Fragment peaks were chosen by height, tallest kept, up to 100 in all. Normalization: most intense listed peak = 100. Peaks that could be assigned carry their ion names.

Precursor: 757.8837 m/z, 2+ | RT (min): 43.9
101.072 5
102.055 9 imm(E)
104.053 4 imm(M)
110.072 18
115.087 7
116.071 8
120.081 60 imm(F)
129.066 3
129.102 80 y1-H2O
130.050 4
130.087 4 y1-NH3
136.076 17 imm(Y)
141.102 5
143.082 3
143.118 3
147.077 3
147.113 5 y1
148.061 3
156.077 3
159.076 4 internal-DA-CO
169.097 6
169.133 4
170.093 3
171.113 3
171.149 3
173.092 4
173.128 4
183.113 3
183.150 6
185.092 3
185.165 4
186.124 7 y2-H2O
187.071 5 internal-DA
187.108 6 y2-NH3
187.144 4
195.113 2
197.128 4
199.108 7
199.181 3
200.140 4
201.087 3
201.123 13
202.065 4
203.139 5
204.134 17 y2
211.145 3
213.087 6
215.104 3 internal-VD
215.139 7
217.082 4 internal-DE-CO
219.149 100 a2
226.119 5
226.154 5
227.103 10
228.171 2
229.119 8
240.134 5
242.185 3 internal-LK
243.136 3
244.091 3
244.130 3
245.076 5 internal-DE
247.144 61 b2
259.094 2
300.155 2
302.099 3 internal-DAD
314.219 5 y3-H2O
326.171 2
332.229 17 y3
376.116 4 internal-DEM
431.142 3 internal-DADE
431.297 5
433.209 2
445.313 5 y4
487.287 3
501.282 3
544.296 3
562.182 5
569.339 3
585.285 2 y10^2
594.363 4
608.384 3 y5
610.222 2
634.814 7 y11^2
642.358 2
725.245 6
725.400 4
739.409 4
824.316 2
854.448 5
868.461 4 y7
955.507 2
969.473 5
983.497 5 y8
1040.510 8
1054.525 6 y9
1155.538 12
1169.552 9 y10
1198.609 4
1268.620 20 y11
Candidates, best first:
  FVVDADEMYLKGK (confidence 0.99)
Elemental formula: C69H107N15O21S
Intensity explained: 61%
Order taken from the database: F1-V2, E7-M8

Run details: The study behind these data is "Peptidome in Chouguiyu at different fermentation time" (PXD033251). The sample was sourced from Siniperca chuatsi. Sample conditions: material: fermented fish (Chouguiyu); treatment: spontaneous fermentation; time: 8 days fermentation; extract: peptide extract (0.01 M HCl, ethanol deproteinised). No protease was added before measurement. Instrument: Q Exactive HF, HCD.